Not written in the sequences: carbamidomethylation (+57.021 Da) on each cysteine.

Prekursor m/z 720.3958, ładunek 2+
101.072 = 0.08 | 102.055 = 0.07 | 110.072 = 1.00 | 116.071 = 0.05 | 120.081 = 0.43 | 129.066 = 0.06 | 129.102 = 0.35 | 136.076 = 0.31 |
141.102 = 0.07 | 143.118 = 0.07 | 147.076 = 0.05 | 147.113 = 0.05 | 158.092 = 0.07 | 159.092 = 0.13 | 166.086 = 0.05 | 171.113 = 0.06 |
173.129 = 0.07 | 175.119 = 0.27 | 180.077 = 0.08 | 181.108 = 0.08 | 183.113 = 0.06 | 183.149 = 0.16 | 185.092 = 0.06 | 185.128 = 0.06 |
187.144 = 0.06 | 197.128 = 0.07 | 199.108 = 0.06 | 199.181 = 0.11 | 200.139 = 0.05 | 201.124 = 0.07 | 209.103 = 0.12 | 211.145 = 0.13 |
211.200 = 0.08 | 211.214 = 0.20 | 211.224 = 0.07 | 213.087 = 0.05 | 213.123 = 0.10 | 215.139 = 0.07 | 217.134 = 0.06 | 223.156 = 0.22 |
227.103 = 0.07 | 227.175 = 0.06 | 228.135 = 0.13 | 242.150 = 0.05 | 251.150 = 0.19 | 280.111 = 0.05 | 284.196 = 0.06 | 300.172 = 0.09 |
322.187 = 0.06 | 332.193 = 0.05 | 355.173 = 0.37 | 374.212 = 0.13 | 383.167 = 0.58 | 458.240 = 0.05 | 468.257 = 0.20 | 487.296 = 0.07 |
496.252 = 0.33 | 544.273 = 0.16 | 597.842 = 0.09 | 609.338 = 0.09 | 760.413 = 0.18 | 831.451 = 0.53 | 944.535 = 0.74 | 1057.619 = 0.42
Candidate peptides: {"SSAHLLACLLAGAR": 0.99}
Modifications: only the fixed ones
Calculated monoisotopic mass: 1438.7715 Da
Matched intensity: 62%
Cleavages seen: 8 of 13
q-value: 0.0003
Neutral mass: 1438.777 Da
Explained peaks:
101.072 = 0.08 int. AG-CO | 102.055 = 0.07 unassigned | 110.072 = 1.00 H immonium | 116.071 = 0.05 unassigned | 120.081 = 0.43 unassigned | 129.066 = 0.06 int. AG | 129.102 = 0.35 unassigned | 136.076 = 0.31 unassigned |
141.102 = 0.07 unassigned | 143.118 = 0.07 unassigned | 147.076 = 0.05 a2 | 147.113 = 0.05 unassigned | 158.092 = 0.07 y1-NH3 | 159.092 = 0.13 unassigned | 166.086 = 0.05 unassigned | 171.113 = 0.06 unassigned |
173.129 = 0.07 unassigned | 175.119 = 0.27 y1 | 180.077 = 0.08 unassigned | 181.108 = 0.08 int. AH-CO | 183.113 = 0.06 unassigned | 183.149 = 0.16 unassigned | 185.092 = 0.06 unassigned | 185.128 = 0.06 int. LA |
187.144 = 0.06 unassigned | 197.128 = 0.07 unassigned | 199.108 = 0.06 unassigned | 199.181 = 0.11 int. LL-CO | 200.139 = 0.05 unassigned | 201.124 = 0.07 unassigned | 209.103 = 0.12 int. AH | 211.145 = 0.13 unassigned |
211.200 = 0.08 unassigned | 211.214 = 0.20 unassigned | 211.224 = 0.07 unassigned | 213.087 = 0.05 unassigned | 213.123 = 0.10 unassigned | 215.139 = 0.07 unassigned | 217.134 = 0.06 unassigned | 223.156 = 0.22 int. HL-CO |
227.103 = 0.07 unassigned | 227.175 = 0.06 int. LL | 228.135 = 0.13 unassigned | 242.150 = 0.05 int. LAG | 251.150 = 0.19 int. HL | 280.111 = 0.05 unassigned | 284.196 = 0.06 unassigned | 300.172 = 0.09 unassigned |
322.187 = 0.06 int. AHL | 332.193 = 0.05 unassigned | 355.173 = 0.37 a4 | 374.212 = 0.13 y4 | 383.167 = 0.58 b4 | 458.240 = 0.05 int. LLAC | 468.257 = 0.20 a5 | 487.296 = 0.07 y5 |
496.252 = 0.33 b5 | 544.273 = 0.16 unassigned | 597.842 = 0.09 y11^2 | 609.338 = 0.09 b6 | 760.413 = 0.18 y7 | 831.451 = 0.53 y8 | 944.535 = 0.74 y9 | 1057.619 = 0.42 y10

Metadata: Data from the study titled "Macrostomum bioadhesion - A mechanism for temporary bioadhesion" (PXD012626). Species of origin: Macrostomum lignano. The sample: strain: DV1. enzyme=trypsin. Fragmentation: HCD; instrument: Q Exactive.